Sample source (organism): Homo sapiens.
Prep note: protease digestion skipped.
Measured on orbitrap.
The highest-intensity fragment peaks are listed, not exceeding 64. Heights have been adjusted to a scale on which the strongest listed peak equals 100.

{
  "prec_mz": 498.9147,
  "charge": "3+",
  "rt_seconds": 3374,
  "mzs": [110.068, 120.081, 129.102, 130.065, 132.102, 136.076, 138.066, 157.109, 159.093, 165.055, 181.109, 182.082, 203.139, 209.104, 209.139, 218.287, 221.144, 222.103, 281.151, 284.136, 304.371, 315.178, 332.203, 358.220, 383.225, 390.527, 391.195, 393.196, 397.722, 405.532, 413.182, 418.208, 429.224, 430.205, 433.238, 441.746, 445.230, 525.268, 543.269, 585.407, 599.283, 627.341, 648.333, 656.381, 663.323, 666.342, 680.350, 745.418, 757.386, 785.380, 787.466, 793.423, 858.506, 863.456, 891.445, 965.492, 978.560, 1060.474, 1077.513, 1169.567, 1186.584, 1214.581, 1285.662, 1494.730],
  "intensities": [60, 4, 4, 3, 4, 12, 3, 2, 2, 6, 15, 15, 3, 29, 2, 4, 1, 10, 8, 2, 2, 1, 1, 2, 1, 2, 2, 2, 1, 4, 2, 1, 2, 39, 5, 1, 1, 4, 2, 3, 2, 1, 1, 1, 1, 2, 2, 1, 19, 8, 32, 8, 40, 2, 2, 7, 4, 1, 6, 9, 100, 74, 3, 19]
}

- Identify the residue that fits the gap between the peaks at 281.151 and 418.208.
  The gap amounts to 137.057; the matching residue is histidine (H) at residue mass 137.059.

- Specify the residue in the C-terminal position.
  Tyrosine, Y.

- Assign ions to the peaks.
  1186.584 is a10, 1214.581 is b10, 430.205 is b4, 1494.730 is precursor, 182.082 is y1, 136.076 is imm. Y, 281.151 is y2, 120.081 is imm. F, 413.182 is b4-NH3, 599.283 is b10-NH3++, 863.456 is a8, 891.445 is b8, 159.093 is imm. W, 418.208 is y3, 315.178 is b3

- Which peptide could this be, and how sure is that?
  RSADFGRTWHVY - 0.99
Probable co-eluting peptide: HASDRIIAL/2 at m/z 498.29, with 132.102 is y1, 203.139 is y2, 209.104 is b2, 585.407 is y5, 680.350 is b6, 787.466 is y7, 858.506 is y8